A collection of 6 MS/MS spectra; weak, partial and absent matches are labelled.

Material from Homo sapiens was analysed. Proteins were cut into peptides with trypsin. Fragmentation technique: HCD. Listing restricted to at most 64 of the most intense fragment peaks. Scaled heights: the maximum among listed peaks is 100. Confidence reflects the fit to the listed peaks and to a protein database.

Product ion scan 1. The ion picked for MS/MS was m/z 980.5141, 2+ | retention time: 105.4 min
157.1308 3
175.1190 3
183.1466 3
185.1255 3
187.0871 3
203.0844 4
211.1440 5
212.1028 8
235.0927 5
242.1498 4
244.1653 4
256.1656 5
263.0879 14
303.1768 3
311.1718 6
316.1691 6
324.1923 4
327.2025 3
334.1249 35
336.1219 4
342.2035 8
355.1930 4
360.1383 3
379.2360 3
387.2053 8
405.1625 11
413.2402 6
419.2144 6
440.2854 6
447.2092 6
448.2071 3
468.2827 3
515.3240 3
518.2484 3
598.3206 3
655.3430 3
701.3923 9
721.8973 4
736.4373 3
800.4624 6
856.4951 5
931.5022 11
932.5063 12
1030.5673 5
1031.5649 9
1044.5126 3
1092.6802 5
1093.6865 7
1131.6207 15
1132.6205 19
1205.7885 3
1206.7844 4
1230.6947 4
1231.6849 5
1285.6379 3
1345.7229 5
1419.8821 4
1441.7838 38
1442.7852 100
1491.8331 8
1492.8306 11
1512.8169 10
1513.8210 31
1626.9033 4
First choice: MMAIAPNVTVMVGELVGAR with an M+1 precursor - possible; or MMAIAPN[Deamidated]VTVMVGELVGAR - unlikely
Protein match: Nucleolar protein 58 (NOP58, Q9Y2X3); Organism: Homo sapiens; Neutral mass: 1959.014 Da (M+1 peak)
Interpreted peaks, assuming the first:
157.1308 3 ?
175.1190 3 y1
183.1466 3 ?
185.1255 3 ?
187.0871 3 ?
203.0844 4 ?
211.1440 5 ?
212.1028 8 ?
235.0927 5 a2
242.1498 4 ?
244.1653 4 ?
256.1656 5 int(AIA)
263.0879 14 b2
303.1768 3 y3
311.1718 6 int(PNV)
316.1691 6 int(MAI)
324.1923 4 int(ELV-H2O)
327.2025 3 ?
334.1249 35 b3
336.1219 4 ?
342.2035 8 int(ELV)
355.1930 4 ?
360.1383 3 ?
379.2360 3 ?
387.2053 8 int(MAIA)
405.1625 11 ?
413.2402 6 ?
419.2144 6 a4
440.2854 6 ?
447.2092 6 b4
448.2071 3 ?
468.2827 3 ?
515.3240 3 y5
518.2484 3 b5
598.3206 3 ?
655.3430 3 ?
701.3923 9 y7
721.8973 4 ?
736.4373 3 ?
800.4624 6 y8
856.4951 5 ?
931.5022 11 y9
932.5063 12 y9 M+1
1030.5673 5 y10
1031.5649 9 y10 M+1
1044.5126 3 ?
1092.6802 5 ?
1093.6865 7 ?
1131.6207 15 y11
1132.6205 19 y11 M+1
1205.7885 3 ?
1206.7844 4 ?
1230.6947 4 y12
1231.6849 5 ?
1285.6379 3 ?
1345.7229 5 ?
1419.8821 4 ?
1441.7838 38 y14
1442.7852 100 y14 M+1
1491.8331 8 ?
1492.8306 11 ?
1512.8169 10 y15
1513.8210 31 y15 M+1
1626.9033 4 ?

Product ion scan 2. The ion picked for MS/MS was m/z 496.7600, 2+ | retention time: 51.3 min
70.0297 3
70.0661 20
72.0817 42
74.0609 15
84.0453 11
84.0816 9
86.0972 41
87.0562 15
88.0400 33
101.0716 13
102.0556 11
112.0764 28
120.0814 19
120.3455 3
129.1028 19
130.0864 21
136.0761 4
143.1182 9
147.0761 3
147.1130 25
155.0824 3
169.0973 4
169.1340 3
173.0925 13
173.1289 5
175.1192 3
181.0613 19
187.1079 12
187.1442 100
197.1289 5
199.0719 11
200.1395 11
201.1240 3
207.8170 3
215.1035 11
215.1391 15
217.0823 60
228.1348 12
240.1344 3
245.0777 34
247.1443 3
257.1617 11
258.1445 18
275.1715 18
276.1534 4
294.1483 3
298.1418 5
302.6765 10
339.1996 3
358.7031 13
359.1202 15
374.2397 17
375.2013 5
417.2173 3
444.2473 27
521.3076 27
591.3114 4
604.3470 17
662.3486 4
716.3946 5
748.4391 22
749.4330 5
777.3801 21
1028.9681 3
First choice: DQ[Deamidated]NIFVQK - probable
Precursor mass error: +8.0 ppm; Matched intensity: 54%; Protein match: Biliverdin reductase A (BLVRA, P53004); Organism: Homo sapiens; Neutral mass: 991.505 Da
Interpreted peaks:
70.0297 3 ?
70.0661 20 ?
72.0817 42 V immonium
74.0609 15 ?
84.0453 11 Q-NH3 immonium
84.0816 9 K-NH3 immonium
86.0972 41 L/I immonium
87.0562 15 N immonium
88.0400 33 a1
101.0716 13 Q immonium
102.0556 11 ?
112.0764 28 ?
120.0814 19 F immonium
120.3455 3 ?
129.1028 19 y1-H2O
130.0864 21 y1-NH3
136.0761 4 ?
143.1182 9 ?
147.0761 3 ?
147.1130 25 y1
155.0824 3 ?
169.0973 4 ?
169.1340 3 ?
173.0925 13 ?
173.1289 5 ?
175.1192 3 ?
181.0613 19 ?
187.1079 12 ?
187.1442 100 ?
197.1289 5 ?
199.0719 11 ?
200.1395 11 int(NI-CO)
201.1240 3 ?
207.8170 3 ?
215.1035 11 ?
215.1391 15 ?
217.0823 60 a2
228.1348 12 int(NI)
240.1344 3 ?
245.0777 34 b2
247.1443 3 int(FV)
257.1617 11 y2-H2O
258.1445 18 y2-NH3
275.1715 18 y2
276.1534 4 ?
294.1483 3 ?
298.1418 5 ?
302.6765 10 ?
339.1996 3 ?
358.7031 13 ?
359.1202 15 b3
374.2397 17 y3
375.2013 5 int(NIF)
417.2173 3 ?
444.2473 27 ?
521.3076 27 y4
591.3114 4 ?
604.3470 17 ?
662.3486 4 ?
716.3946 5 ?
748.4391 22 y6
749.4330 5 ?
777.3801 21 ?
1028.9681 3 ?

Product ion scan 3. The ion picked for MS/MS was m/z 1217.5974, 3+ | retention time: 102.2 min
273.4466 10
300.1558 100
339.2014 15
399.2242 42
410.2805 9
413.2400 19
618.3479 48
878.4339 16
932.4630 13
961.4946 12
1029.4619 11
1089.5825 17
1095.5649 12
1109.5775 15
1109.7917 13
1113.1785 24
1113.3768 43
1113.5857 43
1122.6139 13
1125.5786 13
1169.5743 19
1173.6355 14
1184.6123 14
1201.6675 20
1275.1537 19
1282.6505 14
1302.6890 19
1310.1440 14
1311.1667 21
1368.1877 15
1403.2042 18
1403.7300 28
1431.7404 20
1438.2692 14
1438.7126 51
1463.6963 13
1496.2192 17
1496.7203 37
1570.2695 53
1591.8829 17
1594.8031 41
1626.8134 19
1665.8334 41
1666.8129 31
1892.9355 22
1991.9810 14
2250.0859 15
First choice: VAEVLFDAADAN[Deamidated]AIEEVNLAYENVKEVDGLDVSK - likely; or VAEVLFDAADANAIEEVN[Deamidated]LAYENVKEVDGLDVSK - unlikely
Protein match: Cytoplasmic dynein 1 heavy chain 1 (DYNC1H1, Q14204); Organism: Homo sapiens; Neutral mass: 3649.770 Da
Interpreted peaks, assuming the first:
273.4466 10 ?
300.1558 100 b3
339.2014 15 ?
399.2242 42 b4
410.2805 9 ?
413.2400 19 int(AEVL)
618.3479 48 y6
878.4339 16 ?
932.4630 13 ?
961.4946 12 y9
1029.4619 11 ?
1089.5825 17 y10
1095.5649 12 ?
1109.5775 15 ?
1109.7917 13 ?
1113.1785 24 ?
1113.3768 43 ?
1113.5857 43 ?
1122.6139 13 ?
1125.5786 13 y20^2
1169.5743 19 ?
1173.6355 14 ?
1184.6123 14 ?
1201.6675 20 ?
1275.1537 19 y23^2
1282.6505 14 ?
1302.6890 19 y12
1310.1440 14 ?
1311.1667 21 ?
1368.1877 15 y25^2
1403.2042 18 ?
1403.7300 28 ?
1431.7404 20 y13
1438.2692 14 ?
1438.7126 51 ?
1463.6963 13 ?
1496.2192 17 ?
1496.7203 37 y28^2
1570.2695 53 y29^2
1591.8829 17 ?
1594.8031 41 y14
1626.8134 19 y30^2
1665.8334 41 y15
1666.8129 31 ?
1892.9355 22 y17
1991.9810 14 ?
2250.0859 15 y20

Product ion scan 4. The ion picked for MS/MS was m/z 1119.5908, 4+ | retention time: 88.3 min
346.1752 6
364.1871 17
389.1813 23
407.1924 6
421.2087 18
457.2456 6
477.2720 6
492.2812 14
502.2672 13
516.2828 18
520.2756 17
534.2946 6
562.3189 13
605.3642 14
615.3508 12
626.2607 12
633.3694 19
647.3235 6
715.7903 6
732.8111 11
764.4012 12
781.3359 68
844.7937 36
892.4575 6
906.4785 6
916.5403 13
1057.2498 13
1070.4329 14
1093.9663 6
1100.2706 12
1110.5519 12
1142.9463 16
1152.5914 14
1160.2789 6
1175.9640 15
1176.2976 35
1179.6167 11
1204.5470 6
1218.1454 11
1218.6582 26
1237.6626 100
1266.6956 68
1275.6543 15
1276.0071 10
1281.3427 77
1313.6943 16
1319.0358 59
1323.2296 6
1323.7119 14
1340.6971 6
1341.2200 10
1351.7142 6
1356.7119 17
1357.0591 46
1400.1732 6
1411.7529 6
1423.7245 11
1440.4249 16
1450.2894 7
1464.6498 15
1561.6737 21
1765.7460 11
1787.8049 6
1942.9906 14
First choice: GVSYLLMGQVEENRGPVLPPESFVVLHRPNQDQILTNLSK with an M+1 precursor - likely; or GVSYLLMGQVEENRGPVLPPESFVVLHRPN[Deamidated]QDQILTNLSK - unlikely
Neutral mass: 4474.334 Da (M+1 peak)
Interpreted peaks, assuming the first:
346.1752 6 int(SYL-H2O)
364.1871 17 int(SYL)
389.1813 23 b4-H2O
407.1924 6 b4
421.2087 18 ?
457.2456 6 ?
477.2720 6 int(SYLL)
492.2812 14 a5
502.2672 13 b5-H2O
516.2828 18 y9^2
520.2756 17 b5
534.2946 6 ?
562.3189 13 y5
605.3642 14 a6
615.3508 12 b6-H2O
626.2607 12 ?
633.3694 19 b6
647.3235 6 ?
715.7903 6 ?
732.8111 11 ?
764.4012 12 b7
781.3359 68 ?
844.7937 36 y22^3
892.4575 6 ?
906.4785 6 ?
916.5403 13 y8
1057.2498 13 ?
1070.4329 14 ?
1093.9663 6 ?
1100.2706 12 ?
1110.5519 12 ?
1142.9463 16 y30^3
1152.5914 14 ?
1160.2789 6 ?
1175.9640 15 y31^3
1176.2976 35 y31^3 M+1
1179.6167 11 ?
1204.5470 6 ?
1218.1454 11 y21^2
1218.6582 26 y32^3
1237.6626 100 y33^3
1266.6956 68 y22^2
1275.6543 15 ?
1276.0071 10 ?
1281.3427 77 y34^3
1313.6943 16 ?
1319.0358 59 y35^3
1323.2296 6 y23^2
1323.7119 14 ?
1340.6971 6 b25-H2O^2
1341.2200 10 ?
1351.7142 6 ?
1356.7119 17 y36^3
1357.0591 46 ?
1400.1732 6 ?
1411.7529 6 ?
1423.7245 11 ?
1440.4249 16 ?
1450.2894 7 ?
1464.6498 15 ?
1561.6737 21 ?
1765.7460 11 ?
1787.8049 6 ?
1942.9906 14 b18

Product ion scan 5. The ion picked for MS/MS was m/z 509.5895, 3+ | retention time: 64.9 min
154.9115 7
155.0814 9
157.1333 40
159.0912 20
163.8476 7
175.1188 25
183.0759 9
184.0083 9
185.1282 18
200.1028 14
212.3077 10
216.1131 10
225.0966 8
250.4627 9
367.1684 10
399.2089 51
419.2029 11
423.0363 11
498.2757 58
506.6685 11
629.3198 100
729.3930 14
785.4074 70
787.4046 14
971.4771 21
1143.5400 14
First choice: LAQAN[Deamidated]GWGVMVSHR - probable
Precursor mass error: +0.5 ppm; Matched intensity: 76%; Protein match: Alpha-enolase (ENO1, P06733); Organism: Homo sapiens; Neutral mass: 1525.747 Da
Interpreted peaks:
154.9115 7 ?
155.0814 9 ?
157.1333 40 a2
159.0912 20 W immonium
163.8476 7 ?
175.1188 25 y1
183.0759 9 ?
184.0083 9 ?
185.1282 18 b2
200.1028 14 int(AQ)
212.3077 10 ?
216.1131 10 ?
225.0966 8 int(SH)
250.4627 9 ?
367.1684 10 ?
399.2089 51 y3
419.2029 11 ?
423.0363 11 ?
498.2757 58 y4
506.6685 11 ?
629.3198 100 y5
729.3930 14 ?
785.4074 70 y7
787.4046 14 ?
971.4771 21 y8
1143.5400 14 y10

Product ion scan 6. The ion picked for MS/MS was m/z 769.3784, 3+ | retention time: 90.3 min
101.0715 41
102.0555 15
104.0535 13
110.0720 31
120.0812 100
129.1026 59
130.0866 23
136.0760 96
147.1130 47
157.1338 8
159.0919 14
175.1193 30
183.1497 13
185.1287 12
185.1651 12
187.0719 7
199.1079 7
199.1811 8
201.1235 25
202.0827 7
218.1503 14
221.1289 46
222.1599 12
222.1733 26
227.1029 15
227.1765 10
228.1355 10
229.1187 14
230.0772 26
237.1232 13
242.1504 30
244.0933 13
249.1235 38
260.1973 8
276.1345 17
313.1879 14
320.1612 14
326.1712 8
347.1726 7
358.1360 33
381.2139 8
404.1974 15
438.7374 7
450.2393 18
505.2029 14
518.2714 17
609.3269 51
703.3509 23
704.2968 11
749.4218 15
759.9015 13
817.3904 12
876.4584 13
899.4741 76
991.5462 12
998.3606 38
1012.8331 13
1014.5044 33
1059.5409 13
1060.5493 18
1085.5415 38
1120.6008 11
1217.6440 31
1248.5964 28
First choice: NN[Deamidated]QFQALLQYADPVNAHYAK - possible; or N[Deamidated]NQFQALLQYADPVNAHYAK - possible
Protein match: Polypyrimidine tract-binding protein 3 (PTBP3, O95758); Organism: Homo sapiens; Neutral mass: 2305.113 Da
Interpreted peaks, assuming the first:
101.0715 41 Q immonium
102.0555 15 ?
104.0535 13 ?
110.0720 31 H immonium
120.0812 100 F immonium
129.1026 59 y1-H2O
130.0866 23 y1-NH3
136.0760 96 Y immonium
147.1130 47 y1
157.1338 8 int(AL-CO)
159.0919 14 ?
175.1193 30 ?
183.1497 13 ?
185.1287 12 int(AL)
185.1651 12 ?
187.0719 7 int(AD)
199.1079 7 ?
199.1811 8 int(LL-CO)
201.1235 25 y2-NH3
202.0827 7 a2
218.1503 14 y2
221.1289 46 ?
222.1599 12 ?
222.1733 26 ?
227.1029 15 ?
227.1765 10 int(LL)
228.1355 10 ?
229.1187 14 ?
230.0772 26 b2
237.1232 13 ?
242.1504 30 int(LQ)
244.0933 13 int(N[Deamidated]Q)
249.1235 38 ?
260.1973 8 ?
276.1345 17 int(QF)
313.1879 14 int(QAL)
320.1612 14 ?
326.1712 8 ?
347.1726 7 int(FQA)
358.1360 33 b3
381.2139 8 y3
404.1974 15 ?
438.7374 7 ?
450.2393 18 y8^2
505.2029 14 b4
518.2714 17 y4
609.3269 51 ?
703.3509 23 y6
704.2968 11 b6
749.4218 15 ?
759.9015 13 ?
817.3904 12 b7
876.4584 13 ?
899.4741 76 y8
991.5462 12 ?
998.3606 38 ?
1012.8331 13 ?
1014.5044 33 y9
1059.5409 13 ?
1060.5493 18 ?
1085.5415 38 y10
1120.6008 11 ?
1217.6440 31 ?
1248.5964 28 y11